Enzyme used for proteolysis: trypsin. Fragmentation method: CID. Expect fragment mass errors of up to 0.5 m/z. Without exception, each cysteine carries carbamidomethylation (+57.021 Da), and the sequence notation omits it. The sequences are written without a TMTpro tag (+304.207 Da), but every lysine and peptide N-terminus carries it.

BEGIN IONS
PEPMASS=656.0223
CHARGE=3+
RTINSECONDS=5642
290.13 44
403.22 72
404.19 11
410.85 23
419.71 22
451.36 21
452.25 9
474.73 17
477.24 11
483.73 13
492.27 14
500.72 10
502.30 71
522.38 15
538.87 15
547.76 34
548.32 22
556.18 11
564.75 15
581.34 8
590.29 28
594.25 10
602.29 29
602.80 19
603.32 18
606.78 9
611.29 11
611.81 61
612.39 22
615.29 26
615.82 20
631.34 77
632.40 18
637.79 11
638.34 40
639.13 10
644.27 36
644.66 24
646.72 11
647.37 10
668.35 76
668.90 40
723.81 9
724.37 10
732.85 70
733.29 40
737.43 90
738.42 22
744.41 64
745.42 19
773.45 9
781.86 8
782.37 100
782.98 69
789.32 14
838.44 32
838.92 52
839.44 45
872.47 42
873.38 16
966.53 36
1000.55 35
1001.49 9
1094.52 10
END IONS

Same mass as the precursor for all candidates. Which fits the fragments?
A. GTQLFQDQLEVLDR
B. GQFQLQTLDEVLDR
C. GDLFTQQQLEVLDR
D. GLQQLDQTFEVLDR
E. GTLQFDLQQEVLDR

C - GDLFTQQQLEVLDR. The b and y ions that match come to 7 for A, 6 for B, 16 for C, 5 for D and 7 for E.

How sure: confident, 99%
Peaks accounted for:
  290.13 y2
  403.22 y3
  404.19 y3 isotope
  477.24 b2
  500.72 y8++
  502.30 y4
  538.87 b7-H2O++
  547.76 b7++
  564.75 y9++
  590.29 b3
  602.80 b8-H2O++
  611.81 b8++
  615.29 y10++
  631.34 y5
  632.40 y5 isotope
  668.35 b9++
  732.85 b10++
  737.43 b4
  738.42 b4 isotope
  744.41 y6
  773.45 b11-H2O++
  782.37 b11++
  838.44 b5
  838.92 b12++
  872.47 y7
  873.38 y7 isotope
  966.53 b6
  1000.55 y8
  1001.49 y8 isotope
  1094.52 b7